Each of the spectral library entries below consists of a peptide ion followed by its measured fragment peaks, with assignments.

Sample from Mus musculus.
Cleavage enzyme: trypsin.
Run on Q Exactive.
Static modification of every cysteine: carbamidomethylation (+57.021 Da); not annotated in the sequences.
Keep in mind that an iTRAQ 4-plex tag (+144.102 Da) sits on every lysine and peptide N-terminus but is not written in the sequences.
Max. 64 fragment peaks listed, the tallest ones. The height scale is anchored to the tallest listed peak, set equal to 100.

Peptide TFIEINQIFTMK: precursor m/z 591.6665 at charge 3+
101.071   4% Imm-Q
102.055   2% Imm-E
120.081   15% Imm-F
130.065   2%
132.077   4%
145.108   7% intact tag
159.092   6%
175.119   2%
176.107   3%
197.129   7%
221.128   4% int. FT-CO
226.082   5%
228.134   6% int. IN
228.182   3%
231.113   2% int. FT-H2O
233.165   3% int. FI-CO
243.109   7% int. NQ
246.157   7% b1
249.123   3% int. FT
259.151   3%
261.160   2% int. FI
286.139   2%
291.215   53% y1
293.161   3%
339.166   4%
351.719   3%
393.225   23% b2
404.299   11%
414.245   4%
422.255   38% y2
444.259   3%
469.290   8%
478.315   11% a3
495.773   7%
503.368   6%
505.290   3% y3-H2O
506.310   34% b3
513.315   3%
521.297   3%
523.303   38% y3
533.288   4%
557.341   3%
582.374   10%
607.358   6% a4
633.348   6%
635.352   100% b4
652.361   9% y4-H2O
668.369   3%
670.372   65% y4
702.432   2%
718.467   3%
730.427   4% b5-H2O
748.437   28% b5
769.455   2%
783.457   10% y5
789.504   2%
862.480   17% b6
879.507   6%
882.497   3%
883.500   6%
894.487   2% y6-NH3
933.446   4%
973.512   5% b7-NH3
990.538   13% b7
How sure: high, 99%

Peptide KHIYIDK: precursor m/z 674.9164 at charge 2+
110.071   4% Imm-H
145.108   13% intact tag
175.119   4%
223.155   8% int. HI-CO
228.182   8%
246.193   4%
249.160   3% int. IY-CO
251.150   9% int. HI
274.152   2%
274.189   1% y1-NH3
277.156   2% int. IY
290.212   2%
291.215   100% y1
314.202   2%
334.229   2%
387.236   3%
389.215   2% y2-NH3
389.311   2% a1
392.261   2%
393.235   2%
396.203   6%
401.287   2%
406.242   29% y2
410.263   5%
414.213   5% int. HIY
415.759   2% b4 2+
417.306   10% b1
495.352   2%
500.319   2%
505.337   2%
519.326   19% y3
523.347   6%
526.370   13% a2
527.298   2% int. HIYI
529.816   2% b6 2+
553.361   2%
554.366   27% b2
602.869   3%
614.359   4%
614.864   4%
639.455   9% a3
642.325   6%
657.406   2%
658.415   3%
665.913   3% prec-H2O 2+
667.451   18% b3
681.390   2%
682.389   45% y4
686.411   6%
788.429   2%
795.474   19% y5
799.496   5%
802.518   6% a4
830.514   14% b4
914.522   8% y6-H2O
915.619   2%
932.533   22% y6
937.505   2%
943.598   6% b5
1058.624   17% b6
1076.635   4%
1186.724   2%
1203.732   2%
1204.729   28%
How sure: high, 99%

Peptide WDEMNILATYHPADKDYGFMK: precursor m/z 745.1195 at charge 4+
110.071   60% Imm-H
120.081   11% Imm-F
136.076   29% Imm-Y
145.109   19% intact tag
159.092   10% Imm-W
163.119   9%
175.119   10%
213.087   10%
228.183   5%
235.119   9% int. HP
268.166   5%
273.135   7% int. YH-CO
291.215   42% y1
301.129   10% int. YH
331.189   6% b1
346.185   10%
388.231   6% int. DK
388.267   9%
402.177   7% int. TYH
422.256   17% y2
431.274   8%
445.219   6%
446.216   19% b2
449.257   6%
459.269   9% int. ADK
467.217   5%
519.273   14%
540.261   5%
543.279   4%
556.323   5% int. PADK
569.324   6% y3
575.259   36% b3
588.821   28% y7 2+
626.346   13% y4
632.356   21%
646.333   7% y8 2+
671.349   20% int. PADKD
681.854   10% y9 2+
706.300   28% b4
729.879   6%
730.379   74% y10 2+
789.410   26% y5
792.346   8% a5
798.909   7% y11 2+
820.343   100% b5
834.413   6% int. PADKDY
838.483   6%
891.435   7%
904.434   9% y6
905.435   10% a6
933.427   49% b6
966.484   5% y14 2+
974.536   5%
1029.610   8%
1030.614   22%
1038.503   9%
1046.512   10% b7
1117.550   5% b8
1176.636   8% y7
1200.582   6% b9-H2O
1315.648   13%
1345.731   5%
1346.719   6%
1459.750   14% y10
How sure: high, 99%